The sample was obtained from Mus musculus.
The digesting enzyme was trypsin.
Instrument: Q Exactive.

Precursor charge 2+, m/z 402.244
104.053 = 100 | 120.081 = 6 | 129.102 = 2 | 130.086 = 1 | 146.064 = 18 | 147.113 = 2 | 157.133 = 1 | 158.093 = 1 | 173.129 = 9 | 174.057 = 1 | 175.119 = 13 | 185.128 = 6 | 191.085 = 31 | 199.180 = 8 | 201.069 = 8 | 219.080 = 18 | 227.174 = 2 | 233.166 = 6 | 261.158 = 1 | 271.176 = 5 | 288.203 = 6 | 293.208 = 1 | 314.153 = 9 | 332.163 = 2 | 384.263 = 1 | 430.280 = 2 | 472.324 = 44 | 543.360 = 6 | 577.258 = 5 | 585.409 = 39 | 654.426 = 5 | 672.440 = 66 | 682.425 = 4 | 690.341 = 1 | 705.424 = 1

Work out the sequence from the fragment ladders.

The precursor ion (m/z 402.244, charge 2+) has a neutral mass of 802.473 Da.

y ladder, starting at 19.018 for water plus a proton, read from the C-terminus:
y1 175.119: +156.101 = R
y2 288.203: +113.084 = L/I
y4 472.324: +184.121 = a gap that could be A + L/I
y5 585.409: +113.085 = L/I
y6 672.440: +87.031 = S
Between the last y ion and the whole peptide (MH+): 131.04 = M

b series, N-terminal end first, starting from the mass of a proton (1.007):
b2 219.080: +218.073 = a gap that could be A + M(+15.99), or M + S
b3 332.163: +113.083 = L/I

Partial sequence: MSL{184.121}LR. Each L may be isoleucine.

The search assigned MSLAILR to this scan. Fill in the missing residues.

The gap of 184.121 is AI, calculated 184.121.
Calculated mass 802.473 Da; observed 802.473 Da.

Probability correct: 0.98
Assignments: y1 at 175.119, y2 at 288.203, y4 at 472.324, y5 at 585.409, y5²⁺ at 293.208, y6 at 672.440, b2 at 219.080, b3 at 332.163, y1-NH3 at 158.093, y2-NH3 at 271.176, y3-NH3 at 384.263, y6-H2O at 654.426, b2-H2O at 201.069, b3-H2O at 314.153, a2 at 191.085, int LA-CO at 157.133, int LA at 185.128, int IL-CO at 199.180, int IL at 227.174, Imm-M at 104.053